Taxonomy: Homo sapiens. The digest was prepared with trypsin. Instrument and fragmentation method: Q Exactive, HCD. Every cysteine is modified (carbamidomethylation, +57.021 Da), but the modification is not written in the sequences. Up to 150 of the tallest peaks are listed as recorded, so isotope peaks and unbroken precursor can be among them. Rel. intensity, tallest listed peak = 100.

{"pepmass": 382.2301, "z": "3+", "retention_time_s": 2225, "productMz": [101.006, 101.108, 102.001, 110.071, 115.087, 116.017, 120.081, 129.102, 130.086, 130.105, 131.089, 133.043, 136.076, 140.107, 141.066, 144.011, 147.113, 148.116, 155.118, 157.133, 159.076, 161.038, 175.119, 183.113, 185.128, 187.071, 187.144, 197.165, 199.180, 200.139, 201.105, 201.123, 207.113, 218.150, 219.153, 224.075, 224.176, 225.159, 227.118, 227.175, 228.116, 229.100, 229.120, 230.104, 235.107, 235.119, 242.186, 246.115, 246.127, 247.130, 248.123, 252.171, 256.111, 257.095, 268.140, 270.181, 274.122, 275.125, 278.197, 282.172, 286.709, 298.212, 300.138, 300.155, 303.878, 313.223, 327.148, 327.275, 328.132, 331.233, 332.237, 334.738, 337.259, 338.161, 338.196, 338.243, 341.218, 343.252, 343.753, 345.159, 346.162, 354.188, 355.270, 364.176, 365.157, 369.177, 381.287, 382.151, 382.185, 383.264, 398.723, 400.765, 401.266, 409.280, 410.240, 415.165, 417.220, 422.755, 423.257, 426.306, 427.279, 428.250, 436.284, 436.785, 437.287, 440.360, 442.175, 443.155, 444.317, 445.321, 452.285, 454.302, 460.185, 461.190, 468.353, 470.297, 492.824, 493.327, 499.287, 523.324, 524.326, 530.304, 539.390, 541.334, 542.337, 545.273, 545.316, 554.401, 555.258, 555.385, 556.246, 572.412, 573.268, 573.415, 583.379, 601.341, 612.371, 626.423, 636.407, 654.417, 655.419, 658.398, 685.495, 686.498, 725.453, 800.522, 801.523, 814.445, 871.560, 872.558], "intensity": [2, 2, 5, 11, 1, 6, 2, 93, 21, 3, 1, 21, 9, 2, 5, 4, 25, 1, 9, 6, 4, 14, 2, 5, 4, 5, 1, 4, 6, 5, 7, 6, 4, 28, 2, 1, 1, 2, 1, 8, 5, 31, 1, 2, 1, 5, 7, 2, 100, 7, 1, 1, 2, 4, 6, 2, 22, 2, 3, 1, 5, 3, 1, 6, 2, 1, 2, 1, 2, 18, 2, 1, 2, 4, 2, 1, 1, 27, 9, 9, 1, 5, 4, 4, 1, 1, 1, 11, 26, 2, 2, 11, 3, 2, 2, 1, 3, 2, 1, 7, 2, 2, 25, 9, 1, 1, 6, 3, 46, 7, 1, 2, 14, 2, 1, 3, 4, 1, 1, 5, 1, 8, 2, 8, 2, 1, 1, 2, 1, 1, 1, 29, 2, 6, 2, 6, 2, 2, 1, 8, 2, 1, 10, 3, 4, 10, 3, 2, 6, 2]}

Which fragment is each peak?
- 246.127: a2
- 129.102: y1-H2O
- 444.317: y4
- 572.412: y5
- 218.150: y2
- 343.252: y6^2
- 147.113: y1
- 436.284: y8^2
- 274.122: b2
- 130.086: y1-NH3
- 133.043: a1
- 331.233: y3
- 460.185: b4
- 400.765: y7^2
- 685.495: y6
- 800.522: y7
- 343.753: y6^2 isotope
- 345.159: b3
- 436.785: y8^2 isotope
- 227.175: internal LL
- 445.321: y4 isotope
- 426.306: y4-H2O
- 242.186: internal LK
- 247.130: a2 isotope
- 573.415: y5 isotope
- 871.560: y8
- 442.175: b4-H2O
- 300.155: internal IAD
- 199.180: internal LL-CO
- 201.123: y2-NH3
- 157.133: internal IA-CO
- 187.071: internal AD
- 200.139: y2-H2O
- 286.709: y5^2
- 355.270: internal LKL
- 185.128: internal IA
- 159.076: internal AD-CO
- 492.824: y9^2
- 278.197: y5-NH3^2
- 401.266: y7^2 isotope
- 470.297: internal DLKL
- 801.523: y7 isotope
- 130.105: y1-H2O isotope
- 298.212: internal LLA
- 686.498: y6 isotope
- 872.558: y8 isotope
- 428.250: internal ADLK
- 573.268: b5
- 461.190: b4 isotope
- 327.148: b3-H2O
- 332.237: y3 isotope
- 275.125: b2 isotope
- 427.279: y8-H2O^2
- 101.108: imm K
- 219.153: y2 isotope
- 814.445: b7
- 256.111: b2-H2O
- 398.723: b7-H2O^2
- 493.327: y9^2 isotope
- 545.273: a5
- 313.223: y3-H2O
- 468.353: internal LKLL
- 148.116: y1 isotope
- 334.738: y6-NH3^2
- 229.120: internal DL
- 555.385: y5-NH3
- 555.258: b5-H2O
- 346.162: b3 isotope
- 131.089: y1-NH3 isotope
- 437.287: y8^2 2nd isotope

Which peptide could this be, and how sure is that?
1. CIADLKLLAK [very high, 99%]